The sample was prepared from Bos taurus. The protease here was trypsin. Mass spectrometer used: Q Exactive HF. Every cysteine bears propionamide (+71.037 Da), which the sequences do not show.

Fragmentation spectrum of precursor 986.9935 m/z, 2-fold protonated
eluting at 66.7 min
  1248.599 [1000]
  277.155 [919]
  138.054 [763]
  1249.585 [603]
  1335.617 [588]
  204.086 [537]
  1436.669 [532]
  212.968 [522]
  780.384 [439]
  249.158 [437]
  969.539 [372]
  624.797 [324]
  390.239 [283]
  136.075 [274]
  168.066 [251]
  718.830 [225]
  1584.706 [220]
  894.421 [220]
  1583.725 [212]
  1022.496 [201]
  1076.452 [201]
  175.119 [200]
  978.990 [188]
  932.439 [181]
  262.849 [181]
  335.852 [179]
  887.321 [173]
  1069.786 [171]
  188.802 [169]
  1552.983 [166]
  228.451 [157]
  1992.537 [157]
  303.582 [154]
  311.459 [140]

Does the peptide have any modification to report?
No modifications to list.

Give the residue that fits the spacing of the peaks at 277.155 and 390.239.
Gap of 113.084 observed, consistent with residue mass 113.084 for leucine or isoleucine (L/I).

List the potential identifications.
YLLFTSPEQNPWGHQR 90%

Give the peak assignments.
175.119 [y1], 780.384 [y6], 894.421 [y7], 1022.496 [y8], 1248.599 [y10], 624.797 [y10++], 1335.617 [y11], 1436.669 [y12], 718.830 [y12++], 1583.725 [y13], 277.155 [b2], 390.239 [b3], 249.158 [a2], 136.075 [Imm-Y]